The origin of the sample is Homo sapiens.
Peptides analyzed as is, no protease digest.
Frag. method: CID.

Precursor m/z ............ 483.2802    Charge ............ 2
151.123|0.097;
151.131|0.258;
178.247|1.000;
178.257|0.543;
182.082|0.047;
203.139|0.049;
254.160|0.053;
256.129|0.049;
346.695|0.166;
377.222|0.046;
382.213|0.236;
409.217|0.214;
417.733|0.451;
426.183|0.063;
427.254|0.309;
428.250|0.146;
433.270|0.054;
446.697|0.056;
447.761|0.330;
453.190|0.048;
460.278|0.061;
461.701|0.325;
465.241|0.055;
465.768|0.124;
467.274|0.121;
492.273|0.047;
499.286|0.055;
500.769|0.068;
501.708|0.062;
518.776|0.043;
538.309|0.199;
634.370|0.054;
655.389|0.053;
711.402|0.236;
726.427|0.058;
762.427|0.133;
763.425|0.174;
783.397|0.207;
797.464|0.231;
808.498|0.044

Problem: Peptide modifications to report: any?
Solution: The answer is no.

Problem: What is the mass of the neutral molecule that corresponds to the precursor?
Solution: Neutral mass: 964.546 Da; formula: (m/z − 1.00728) × 2.

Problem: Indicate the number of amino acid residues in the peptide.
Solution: The peptide has 10 residues.

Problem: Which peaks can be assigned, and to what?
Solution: 203.139 = y2+, 428.250 = y4+, 499.286 = y5+, 655.389 = y6+, 726.427 = y7+, 797.464 = y8+, 447.761 = y9++, 467.274 = b5+, 538.309 = b6+, 763.425 = b8+, 382.213 = b8++, 417.733 = b9++, 409.217 = b9-NH3++

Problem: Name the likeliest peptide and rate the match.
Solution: APAARAPQAL
Chance of being right: 99%

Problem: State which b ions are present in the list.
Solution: b5, b6, b8 and b9.

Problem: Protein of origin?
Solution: Vascular endothelial growth factor A, long form (VEGFA, P15692), residues 130 to 139.